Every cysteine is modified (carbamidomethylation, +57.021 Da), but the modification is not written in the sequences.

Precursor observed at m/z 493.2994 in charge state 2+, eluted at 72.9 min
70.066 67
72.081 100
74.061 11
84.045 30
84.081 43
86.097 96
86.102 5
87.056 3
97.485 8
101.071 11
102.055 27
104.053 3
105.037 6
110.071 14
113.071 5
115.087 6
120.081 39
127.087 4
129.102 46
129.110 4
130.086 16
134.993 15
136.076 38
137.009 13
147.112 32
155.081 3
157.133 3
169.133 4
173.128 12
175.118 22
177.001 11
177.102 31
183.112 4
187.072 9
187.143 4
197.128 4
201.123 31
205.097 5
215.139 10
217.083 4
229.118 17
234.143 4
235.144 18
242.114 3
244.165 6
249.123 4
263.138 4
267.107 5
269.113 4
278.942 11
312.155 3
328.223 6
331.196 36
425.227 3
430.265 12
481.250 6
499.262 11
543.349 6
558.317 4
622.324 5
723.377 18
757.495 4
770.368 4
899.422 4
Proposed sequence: VETLIVPSK (0.99)
Modified residues: none
Monoisotopic mass: 984.5855 Da
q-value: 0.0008
Residues whose order the peaks leave open: V1-E2, T3-L4
Peak identities: 70.066 [immonium P], 72.081 [immonium V], 74.061 [immonium T], 84.045 [immonium E-H2O], 84.081 [immonium K-NH3], 86.097 [immonium L/I], 102.055 [immonium E], 129.102 [y1-H2O], 130.086 [y1-NH3], 147.112 [y1], 169.133 [int VP-CO], 187.143 [int TL-CO], 197.128 [int VP], 201.123 [a2], 215.139 [int TL], 229.118 [b2], 234.143 [y2], 312.155 [b3-H2O], 328.223 [int TLI], 331.196 [y3], 430.265 [y4], 543.349 [y5]

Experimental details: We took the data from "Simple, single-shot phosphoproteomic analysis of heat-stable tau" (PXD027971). The study's record names Macaca mulatta and Rattus norvegicus. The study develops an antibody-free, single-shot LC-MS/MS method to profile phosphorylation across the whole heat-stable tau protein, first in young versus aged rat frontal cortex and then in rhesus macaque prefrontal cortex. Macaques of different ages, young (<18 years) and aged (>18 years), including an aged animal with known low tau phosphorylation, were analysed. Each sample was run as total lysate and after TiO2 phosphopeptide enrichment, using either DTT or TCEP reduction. Sample conditions: material: dorsolateral prefrontal cortex; time: 19.5 years of age; age group: aged, low tau phosphorylation; extract: heat-stable fraction, total lysate (unenriched). Digestion was done with trypsin. MS/MS acquired on Q Exactive.